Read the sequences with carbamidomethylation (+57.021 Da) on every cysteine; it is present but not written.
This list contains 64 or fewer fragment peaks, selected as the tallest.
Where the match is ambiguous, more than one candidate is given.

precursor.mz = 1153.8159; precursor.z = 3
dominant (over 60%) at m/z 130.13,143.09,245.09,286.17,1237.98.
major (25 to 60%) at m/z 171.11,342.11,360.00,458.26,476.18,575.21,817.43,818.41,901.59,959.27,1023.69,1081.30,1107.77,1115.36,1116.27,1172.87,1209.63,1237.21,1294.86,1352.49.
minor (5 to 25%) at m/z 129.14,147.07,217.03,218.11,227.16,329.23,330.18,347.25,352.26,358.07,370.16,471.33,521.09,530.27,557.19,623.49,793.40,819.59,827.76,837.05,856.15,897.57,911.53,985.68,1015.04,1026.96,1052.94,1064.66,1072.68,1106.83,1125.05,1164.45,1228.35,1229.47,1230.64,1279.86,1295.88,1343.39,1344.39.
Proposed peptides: {"GLDEDEDDGWS[Phospho]DEDESNNRVAVDNKVEEAK": 0.98}
Molecular formula: C136H208N39O65P; Theoretical neutral mass: 3458.3907 Da; Matched intensity: 45%; Cleavages seen: 16 of 29; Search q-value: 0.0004; Protein's organism: Saccharomyces cerevisiae; Residues whose order the peaks leave open: G1-L2, E4-D5, E6-W10, S11-D12, N17-D23
Peak assignments:
a2	143.09
b3	286.17
y4	476.18
b2	171.11
y22-H3PO4^2	1237.21
y7	817.43
y16^2	901.59
y18^2	1023.69
y5	575.21
y23-H3PO4^2	1294.86
y17^2	959.27
y7 M+1	818.41
y19^2 or b19-H3PO4^2	1081.30
y15^2	837.05
y1-H2O	129.14
y6^2	352.26
y3	347.25
y3-H2O	329.23
y2	218.11
b5	530.27
y20^2	1164.45
y14^2	793.40
y5-H2O	557.19
y1	147.07

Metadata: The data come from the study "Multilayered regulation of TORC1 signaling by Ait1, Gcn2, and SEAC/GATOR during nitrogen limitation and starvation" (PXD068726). The sample under study is from Saccharomyces cerevisiae. Digestion protease: trypsin. Instrument | Orbitrap Fusion Lumos. MS2 resolution: low (0.5 m/z tolerance).